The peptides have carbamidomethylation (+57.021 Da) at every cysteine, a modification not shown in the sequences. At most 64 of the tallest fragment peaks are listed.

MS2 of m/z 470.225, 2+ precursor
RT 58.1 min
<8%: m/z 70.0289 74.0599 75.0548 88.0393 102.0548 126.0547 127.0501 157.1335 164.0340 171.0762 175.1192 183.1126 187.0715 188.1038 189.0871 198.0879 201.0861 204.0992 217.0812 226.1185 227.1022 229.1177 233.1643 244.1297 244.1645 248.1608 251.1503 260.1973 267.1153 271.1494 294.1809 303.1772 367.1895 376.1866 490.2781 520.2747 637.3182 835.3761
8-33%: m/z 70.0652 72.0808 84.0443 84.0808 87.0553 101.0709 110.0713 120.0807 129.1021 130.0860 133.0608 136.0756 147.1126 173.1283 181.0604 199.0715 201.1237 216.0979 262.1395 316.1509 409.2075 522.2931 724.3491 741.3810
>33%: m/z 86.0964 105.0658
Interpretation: SQSDLFDK (prob. 0.99)
Modified residues: none
Chemical formula: C40H62N10O16
Matched intensity: 56%
Backbone bonds with an ion: 6 of 7
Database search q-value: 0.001
Protein match: Type IV secretion system protein CagE (cagE, Q48252)
Neutral mass: 938.435 Da
Residues the ladder does not order: S1-Q2
Labelled peaks:
mz,ion
84.04,imm Q-NH3
84.08,imm K-NH3
86.10,imm L/I
88.04,imm D
101.07,imm Q
120.08,imm F
129.10,y1-H2O
130.09,y1-NH3
147.11,y1
188.10,a2
198.09,b2-H2O
199.07,b2-NH3
201.12,internal-DL-CO
216.10,b2
229.12,internal-DL
244.13,y2-H2O
262.14,y2
316.15,internal-SDL
376.19,internal-DLF
409.21,y3
522.29,y4
637.32,y5
724.35,y6
835.38,y7-NH3

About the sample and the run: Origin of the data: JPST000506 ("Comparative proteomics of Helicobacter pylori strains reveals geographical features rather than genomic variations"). Recorded for this sample: organism: Helicobacter pylori. The proteins underwent trypsin digestion.